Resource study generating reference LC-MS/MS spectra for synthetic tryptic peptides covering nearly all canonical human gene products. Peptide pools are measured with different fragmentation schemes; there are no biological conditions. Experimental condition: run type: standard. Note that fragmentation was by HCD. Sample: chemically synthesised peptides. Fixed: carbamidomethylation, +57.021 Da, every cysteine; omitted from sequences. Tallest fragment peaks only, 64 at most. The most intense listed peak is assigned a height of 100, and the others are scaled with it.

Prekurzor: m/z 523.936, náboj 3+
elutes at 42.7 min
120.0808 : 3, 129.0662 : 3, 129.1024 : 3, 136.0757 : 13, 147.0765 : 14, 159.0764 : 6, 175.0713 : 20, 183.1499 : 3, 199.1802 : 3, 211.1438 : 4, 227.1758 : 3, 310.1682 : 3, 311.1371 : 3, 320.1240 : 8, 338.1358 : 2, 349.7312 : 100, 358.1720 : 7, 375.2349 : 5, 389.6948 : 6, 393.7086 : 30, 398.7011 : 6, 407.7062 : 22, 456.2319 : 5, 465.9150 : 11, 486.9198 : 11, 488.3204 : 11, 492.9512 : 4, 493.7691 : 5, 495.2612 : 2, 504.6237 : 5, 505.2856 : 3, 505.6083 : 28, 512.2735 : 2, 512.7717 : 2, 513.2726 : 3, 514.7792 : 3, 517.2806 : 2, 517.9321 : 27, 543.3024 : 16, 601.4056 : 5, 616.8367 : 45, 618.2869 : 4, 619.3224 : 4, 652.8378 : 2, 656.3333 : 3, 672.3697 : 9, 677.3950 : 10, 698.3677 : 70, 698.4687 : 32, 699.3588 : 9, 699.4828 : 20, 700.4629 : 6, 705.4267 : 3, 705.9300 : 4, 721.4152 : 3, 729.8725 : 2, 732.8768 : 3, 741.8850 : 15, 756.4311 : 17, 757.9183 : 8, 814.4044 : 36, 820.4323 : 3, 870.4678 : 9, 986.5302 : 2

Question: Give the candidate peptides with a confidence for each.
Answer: SSYFVNSLFSKYK (prob. 99%)

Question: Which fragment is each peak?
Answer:
mz,ion
672.3697,y5
986.5302,y8
493.7691,y8^2
543.3024,y9^2
616.8367,y10^2
698.3677,y11^2
465.9150,y11^3
741.8850,y12^2
175.0713,b2
338.1358,b3
129.1024,y1-H2O
732.8768,y12-H2O^2
320.1240,b3-H2O
147.0765,a2
517.9321,parent-H2O^3
120.0808,imm F
136.0757,imm Y